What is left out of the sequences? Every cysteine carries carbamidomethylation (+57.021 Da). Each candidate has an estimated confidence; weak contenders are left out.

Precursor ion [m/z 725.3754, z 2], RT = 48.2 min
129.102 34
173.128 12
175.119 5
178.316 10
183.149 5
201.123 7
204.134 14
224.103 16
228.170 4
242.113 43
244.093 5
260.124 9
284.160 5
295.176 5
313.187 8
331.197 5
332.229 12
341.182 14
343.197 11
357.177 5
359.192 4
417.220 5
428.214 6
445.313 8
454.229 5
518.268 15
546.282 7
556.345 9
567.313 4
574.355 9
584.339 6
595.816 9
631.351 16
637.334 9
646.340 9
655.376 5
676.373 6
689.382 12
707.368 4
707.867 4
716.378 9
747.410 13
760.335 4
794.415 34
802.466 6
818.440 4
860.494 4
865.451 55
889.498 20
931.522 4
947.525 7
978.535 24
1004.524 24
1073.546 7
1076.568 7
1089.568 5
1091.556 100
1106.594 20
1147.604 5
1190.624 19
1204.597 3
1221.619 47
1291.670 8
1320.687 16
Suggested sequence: GTTVSDSLDELKGK
Conf.: 0.99
Molecular formula: C60H104N16O25
Monoisotopic mass: 1448.7359 Da
Mass error: +0.3 ppm
Share of listed intensity explained: 51%
Backbone bonds with an ion: 11 of 13
Measured neutral mass: 1448.736 Da
Termini: one end was not made by the enzyme
Residues the ladder does not order: G1-T2, G13-K14
Assigned peaks: y1-H2O = 129.102, internal TV-CO = 173.128, internal TV = 201.123, y2 = 204.134, b3-H2O = 242.113, b3 = 260.124, a4 = 331.197, y3 = 332.229, b4-H2O = 341.182, b4 = 359.192, b5-H2O = 428.214, y4 = 445.313, y10++ = 546.282, y5-H2O = 556.345, y5 = 574.355, y11++ = 595.816, y12-H2O++ = 637.334, y12++ = 646.340, y6 = 689.382, y7 = 802.466, y8 = 889.498, y9 = 1004.524, y10-H2O = 1073.546, y10 = 1091.556, y11 = 1190.624, y12 = 1291.670

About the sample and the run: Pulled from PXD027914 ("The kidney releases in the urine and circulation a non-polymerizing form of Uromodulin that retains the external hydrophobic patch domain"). Experimental condition: organism: Homo sapiens; method: Orbitrap Fusion Lumos, trypsin digest, EThcD. Enzyme: trypsin. Note that fragmentation was by HCD.